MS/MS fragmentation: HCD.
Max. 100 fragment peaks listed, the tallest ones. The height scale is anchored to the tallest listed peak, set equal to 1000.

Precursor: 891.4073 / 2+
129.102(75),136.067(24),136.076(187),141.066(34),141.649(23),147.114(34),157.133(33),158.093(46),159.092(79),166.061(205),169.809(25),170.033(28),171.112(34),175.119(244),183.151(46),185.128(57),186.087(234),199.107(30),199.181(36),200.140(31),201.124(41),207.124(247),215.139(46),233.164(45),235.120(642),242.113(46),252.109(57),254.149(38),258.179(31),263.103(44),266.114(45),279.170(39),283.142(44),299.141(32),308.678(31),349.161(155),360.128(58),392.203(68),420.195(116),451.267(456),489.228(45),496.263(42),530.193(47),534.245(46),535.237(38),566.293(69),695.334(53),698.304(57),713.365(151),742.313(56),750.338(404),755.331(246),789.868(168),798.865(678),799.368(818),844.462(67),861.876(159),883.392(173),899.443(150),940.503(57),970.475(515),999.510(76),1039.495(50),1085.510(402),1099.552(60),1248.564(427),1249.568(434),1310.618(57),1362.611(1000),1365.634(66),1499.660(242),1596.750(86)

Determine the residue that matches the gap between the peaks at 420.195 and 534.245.
A difference of 114.050 is observed; it matches asparagine (N), residue mass 114.043.

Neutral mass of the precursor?
The neutral mass is 1780.800 Da, from (m/z − 1.00728) × 2.

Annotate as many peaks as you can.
{"y1 +R": 175.12, "y3 +YL": 451.27, "y4 +D": 566.29, "y5 +F": 713.37, "y6 +W": 899.44, "y7 +A": 970.48, "y8 +D": 1085.51, "y9 +Y": 1248.56, "y10 +N": 1362.61, "y11 +H": 1499.66, "y11 2+": 750.34, "y12 +P": 1596.75, "y12 2+": 798.87, "b2 +AN": 186.09, "b3 +P": 283.14, "b4 +H": 420.20, "b5 +N": 534.25, "b9 2+": 535.24, "y12-H2O 2+": 789.87, "b3-NH3": 266.11, "a2": 158.09, "a4": 392.20, "PH-CO internal": 207.12, "PH internal": 235.12, "HN internal": 252.11, "FD internal": 263.10, "NPH internal": 349.16, "immonium Y": 136.08, "immonium W": 159.09, "y12 2+ isotope": 799.37, "y9 isotope": 1249.57}

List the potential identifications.
ANPHNYDAWFDYLR
Estimated confidence: 99%